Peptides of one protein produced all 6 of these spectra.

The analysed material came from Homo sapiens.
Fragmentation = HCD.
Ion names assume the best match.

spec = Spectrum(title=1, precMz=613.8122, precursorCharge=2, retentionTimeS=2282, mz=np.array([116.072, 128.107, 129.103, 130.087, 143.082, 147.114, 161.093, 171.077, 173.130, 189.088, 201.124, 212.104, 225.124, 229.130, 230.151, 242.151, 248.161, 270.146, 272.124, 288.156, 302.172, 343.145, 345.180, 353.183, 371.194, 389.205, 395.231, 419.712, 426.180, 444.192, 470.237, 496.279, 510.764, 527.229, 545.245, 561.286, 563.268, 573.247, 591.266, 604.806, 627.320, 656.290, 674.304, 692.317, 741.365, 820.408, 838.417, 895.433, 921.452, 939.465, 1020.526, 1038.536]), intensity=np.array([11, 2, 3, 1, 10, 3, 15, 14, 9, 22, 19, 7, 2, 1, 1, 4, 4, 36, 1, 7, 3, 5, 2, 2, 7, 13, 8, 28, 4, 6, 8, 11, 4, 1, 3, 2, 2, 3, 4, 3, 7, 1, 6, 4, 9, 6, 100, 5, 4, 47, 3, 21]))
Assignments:
147.114 → y1
248.161 → y2
395.231 → y3
496.279 → y4
627.320 → y5
741.365 → y6
838.417 → y7
419.712 → y7++
939.465 → y8
470.237 → y8++
1038.536 → y9
189.088 → b2
288.156 → b3
389.205 → b4
129.103 → y1-H2O
130.087 → y1-NH3
230.151 → y2-H2O
820.408 → y7-H2O
921.452 → y8-H2O
1020.526 → y9-H2O
510.764 → y9-H2O++
561.286 → y10-H2O++
171.077 → b2-H2O
270.146 → b3-H2O
371.194 → b4-H2O
161.093 → a2
604.806 → p-H2O++
173.130 → int. TV-CO
201.124 → int. TV
212.104 → int. PN
302.172 → int. TVT
343.145 → int. PNM
444.192 → int. TPNM
591.266 → int. PNMTF
Call: STVTPNMTFTK [very high]

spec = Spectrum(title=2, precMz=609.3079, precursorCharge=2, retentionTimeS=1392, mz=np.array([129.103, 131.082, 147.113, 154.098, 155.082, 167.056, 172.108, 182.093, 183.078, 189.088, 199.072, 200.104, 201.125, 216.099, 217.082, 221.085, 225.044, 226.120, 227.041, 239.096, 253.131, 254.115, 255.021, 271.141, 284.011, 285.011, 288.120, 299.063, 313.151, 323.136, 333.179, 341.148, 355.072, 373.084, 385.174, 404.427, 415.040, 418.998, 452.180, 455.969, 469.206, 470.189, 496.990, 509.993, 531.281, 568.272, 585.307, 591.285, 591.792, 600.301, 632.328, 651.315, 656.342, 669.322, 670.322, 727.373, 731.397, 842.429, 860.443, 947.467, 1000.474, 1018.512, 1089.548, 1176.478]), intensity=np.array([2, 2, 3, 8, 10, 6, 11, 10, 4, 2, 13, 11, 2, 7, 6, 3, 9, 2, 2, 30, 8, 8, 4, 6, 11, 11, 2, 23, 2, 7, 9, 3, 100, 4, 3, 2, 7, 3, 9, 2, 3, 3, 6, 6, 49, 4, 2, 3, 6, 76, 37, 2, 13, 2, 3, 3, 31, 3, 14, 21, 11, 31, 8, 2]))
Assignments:
147.113 → y1
333.179 → y3
531.281 → y5
632.328 → y6
731.397 → y7
860.443 → y8
947.467 → y9
1018.512 → y10
1089.548 → y11
200.104 → b2
271.141 → b3
129.103 → y1-H2O
842.429 → y8-H2O
182.093 → b2-H2O
183.078 → b2-NH3
253.131 → b3-H2O
254.115 → b3-NH3
341.148 → b4-NH3
469.206 → b5-H2O
470.189 → b5-NH3
568.272 → b6-H2O
669.322 → b7-H2O
172.108 → a2
600.301 → p-H2O++
189.088 → int. SE-CO
199.072 → int. SE-H2O
201.125 → int. VT
217.082 → int. SE
288.120 → int. ASE
385.174 → int. PTGE
Call: QAASEVTPTGEK [very high]

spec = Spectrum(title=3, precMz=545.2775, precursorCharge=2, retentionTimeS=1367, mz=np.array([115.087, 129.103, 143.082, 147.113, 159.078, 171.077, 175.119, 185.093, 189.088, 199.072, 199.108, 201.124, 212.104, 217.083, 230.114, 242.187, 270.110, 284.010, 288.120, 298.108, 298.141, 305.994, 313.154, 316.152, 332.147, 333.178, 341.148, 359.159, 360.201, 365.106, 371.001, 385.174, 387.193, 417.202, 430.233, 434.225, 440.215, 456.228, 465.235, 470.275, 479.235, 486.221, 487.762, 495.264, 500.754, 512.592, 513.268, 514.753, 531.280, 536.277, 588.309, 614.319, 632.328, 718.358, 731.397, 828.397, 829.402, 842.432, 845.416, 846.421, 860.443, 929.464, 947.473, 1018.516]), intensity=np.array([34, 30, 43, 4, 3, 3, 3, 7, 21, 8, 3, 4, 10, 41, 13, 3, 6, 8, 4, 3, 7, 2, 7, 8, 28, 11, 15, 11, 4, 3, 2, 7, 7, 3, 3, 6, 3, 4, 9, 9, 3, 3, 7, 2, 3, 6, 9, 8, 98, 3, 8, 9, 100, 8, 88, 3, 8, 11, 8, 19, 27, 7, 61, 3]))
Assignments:
147.113 → y1
333.178 → y3
434.225 → y4
531.280 → y5
632.328 → y6
731.397 → y7
860.443 → y8
947.473 → y9
1018.516 → y10
143.082 → b2
230.114 → b3
359.159 → b4
129.103 → y1-H2O
316.152 → y3-NH3
417.202 → y4-NH3
513.268 → y5-H2O
614.319 → y6-H2O
842.432 → y8-H2O
929.464 → y9-H2O
465.235 → y9-H2O++
500.754 → y10-H2O++
212.104 → b3-H2O
341.148 → b4-H2O
440.215 → b5-H2O
115.087 → a2
536.277 → p-H2O++
159.078 → int. AS
189.088 → int. SE-CO
199.072 → int. SE-H2O
199.108 → int. TP
201.124 → int. VT
217.083 → int. SE
270.110 → int. ASE-H2O
288.120 → int. ASE
385.174 → int. PTGE
Call: AASEVTPTGEK [very high]

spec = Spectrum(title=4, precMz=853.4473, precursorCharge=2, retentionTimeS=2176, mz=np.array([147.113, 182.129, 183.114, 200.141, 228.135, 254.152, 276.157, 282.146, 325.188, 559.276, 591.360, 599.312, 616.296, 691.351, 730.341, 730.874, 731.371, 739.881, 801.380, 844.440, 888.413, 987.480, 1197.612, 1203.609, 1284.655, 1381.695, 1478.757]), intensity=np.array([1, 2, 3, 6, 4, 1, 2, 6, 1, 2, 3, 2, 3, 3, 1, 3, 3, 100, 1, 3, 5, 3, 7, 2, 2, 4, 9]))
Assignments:
147.113 → y1
276.157 → y2
559.276 → y5
616.296 → y6
730.341 → y7
801.380 → y8
888.413 → y9
987.480 → y10
1197.612 → y12
599.312 → y12++
1284.655 → y13
1381.695 → y14
691.351 → y14++
1478.757 → y15
739.881 → y15++
228.135 → b2
325.188 → b3
730.874 → y15-H2O++
731.371 → y15-NH3++
200.141 → a2
844.440 → p-H2O++
282.146 → int. PPS
Call: QVPPSPLVSANGPGEEK [very high]

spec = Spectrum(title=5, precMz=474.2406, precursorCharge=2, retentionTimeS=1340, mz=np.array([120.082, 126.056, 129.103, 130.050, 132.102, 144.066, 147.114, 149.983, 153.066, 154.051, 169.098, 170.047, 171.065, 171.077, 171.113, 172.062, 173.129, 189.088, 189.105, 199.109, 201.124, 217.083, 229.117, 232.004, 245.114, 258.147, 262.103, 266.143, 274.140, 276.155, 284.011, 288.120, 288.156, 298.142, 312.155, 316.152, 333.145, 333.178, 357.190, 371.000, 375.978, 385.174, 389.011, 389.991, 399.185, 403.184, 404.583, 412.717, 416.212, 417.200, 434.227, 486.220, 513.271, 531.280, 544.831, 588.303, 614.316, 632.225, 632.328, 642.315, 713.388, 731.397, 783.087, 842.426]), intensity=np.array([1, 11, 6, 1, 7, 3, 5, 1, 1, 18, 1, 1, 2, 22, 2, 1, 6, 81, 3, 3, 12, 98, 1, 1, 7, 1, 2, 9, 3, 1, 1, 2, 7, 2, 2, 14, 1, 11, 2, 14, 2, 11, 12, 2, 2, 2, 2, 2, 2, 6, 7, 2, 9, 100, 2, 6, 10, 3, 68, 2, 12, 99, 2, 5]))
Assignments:
147.114 → y1
276.155 → y2
333.178 → y3
434.227 → y4
531.280 → y5
266.143 → y5++
632.328 → y6
731.397 → y7
217.083 → b2
316.152 → b3
417.200 → b4
129.103 → y1-H2O
258.147 → y2-H2O
416.212 → y4-H2O
513.271 → y5-H2O
614.316 → y6-H2O
713.388 → y7-H2O
842.426 → y8-H2O
298.142 → b3-H2O
399.185 → b4-H2O
189.088 → a2
288.156 → a3
171.113 → int. TP-CO
173.129 → int. VT-CO
199.109 → int. TP
201.124 → int. VT
229.117 → int. EV
288.120 → int. TGE
385.174 → int. PTGE
Call: SEVTPTGEK [very high]

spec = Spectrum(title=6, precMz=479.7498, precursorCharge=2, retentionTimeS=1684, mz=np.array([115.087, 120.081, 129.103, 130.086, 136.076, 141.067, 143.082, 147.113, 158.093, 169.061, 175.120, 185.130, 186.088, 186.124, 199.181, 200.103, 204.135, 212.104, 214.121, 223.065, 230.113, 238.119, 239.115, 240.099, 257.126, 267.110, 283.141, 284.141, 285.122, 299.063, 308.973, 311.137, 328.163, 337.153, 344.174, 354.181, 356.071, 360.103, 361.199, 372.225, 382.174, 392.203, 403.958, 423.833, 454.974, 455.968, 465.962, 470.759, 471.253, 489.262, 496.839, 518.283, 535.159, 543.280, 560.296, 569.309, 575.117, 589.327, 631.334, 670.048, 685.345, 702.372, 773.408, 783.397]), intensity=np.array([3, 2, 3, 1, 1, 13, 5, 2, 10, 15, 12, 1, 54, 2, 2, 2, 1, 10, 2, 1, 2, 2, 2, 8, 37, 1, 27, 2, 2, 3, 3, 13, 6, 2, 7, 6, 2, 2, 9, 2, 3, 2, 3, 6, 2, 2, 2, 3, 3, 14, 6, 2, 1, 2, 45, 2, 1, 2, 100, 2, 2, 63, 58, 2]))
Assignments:
175.120 → y1
361.199 → y2
489.262 → y3
560.296 → y4
631.334 → y5
702.372 → y6
773.408 → y7
186.088 → b2
257.126 → b3
328.163 → b4
344.174 → y2-NH3
685.345 → y6-NH3
169.061 → b2-NH3
239.115 → b3-H2O
240.099 → b3-NH3
311.137 → b4-NH3
382.174 → b5-NH3
158.093 → a2
115.087 → int. AA-CO
143.082 → int. AA
200.103 → int. AQ
214.121 → int. AAA
Call: ANAAAAQWR [very high]

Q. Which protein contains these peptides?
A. Homer protein homolog 3 (HOMER3, Q9NSC5).

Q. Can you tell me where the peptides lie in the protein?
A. STVTPNMTFTK (62-72), QVPPSPLVSANGPGEEK (137-153), ANAAAAQWR (206-214), QAASEVTPTGEK (237-248), AASEVTPTGEK (238-248), SEVTPTGEK (240-248).

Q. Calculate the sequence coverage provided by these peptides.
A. Covered: 49 of 361 residues = 14%.